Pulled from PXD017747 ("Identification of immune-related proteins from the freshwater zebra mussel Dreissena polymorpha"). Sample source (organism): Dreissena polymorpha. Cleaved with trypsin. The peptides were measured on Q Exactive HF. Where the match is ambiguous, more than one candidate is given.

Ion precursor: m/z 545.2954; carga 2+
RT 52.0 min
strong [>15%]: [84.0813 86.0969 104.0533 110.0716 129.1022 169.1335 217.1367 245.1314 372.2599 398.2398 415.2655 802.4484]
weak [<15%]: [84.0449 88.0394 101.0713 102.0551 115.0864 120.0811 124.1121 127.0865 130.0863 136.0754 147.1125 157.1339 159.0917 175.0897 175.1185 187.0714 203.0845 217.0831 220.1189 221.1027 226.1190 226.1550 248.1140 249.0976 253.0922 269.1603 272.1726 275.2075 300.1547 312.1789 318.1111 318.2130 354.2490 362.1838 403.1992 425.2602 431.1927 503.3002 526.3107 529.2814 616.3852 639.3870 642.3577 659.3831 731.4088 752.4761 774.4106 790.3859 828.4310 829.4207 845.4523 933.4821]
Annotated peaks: 147.11 is y1+ | 318.21 is y2+ | 415.27 is y3+ | 659.38 is y5+ | 774.41 is y6+ | 845.45 is y7+ | 245.13 is b2+ | 431.19 is b4+ | 129.10 is y1-H2O+ | 130.09 is y1-NH3+ | 398.24 is y3-NH3+ | 529.28 is y4-NH3+ | 642.36 is y5-NH3+ | 828.43 is y7-NH3+ | 217.14 is a2+ | 403.20 is a4+ | 175.09 is internal MA-CO | 187.07 is internal AD | 203.08 is internal MA | 269.16 is internal PK[Carbamyl] | 300.15 is internal ADL | 318.11 is internal MAD | 84.08 is imm. K-NH3 | 86.10 is imm. L/I | 88.04 is imm. D | 104.05 is imm. M
Assignment: IMADLMPK[Carbamyl]K, probability 0.60; or [Carbamyl]-IMADLMPKK, probability 0.15
Localization is not certain.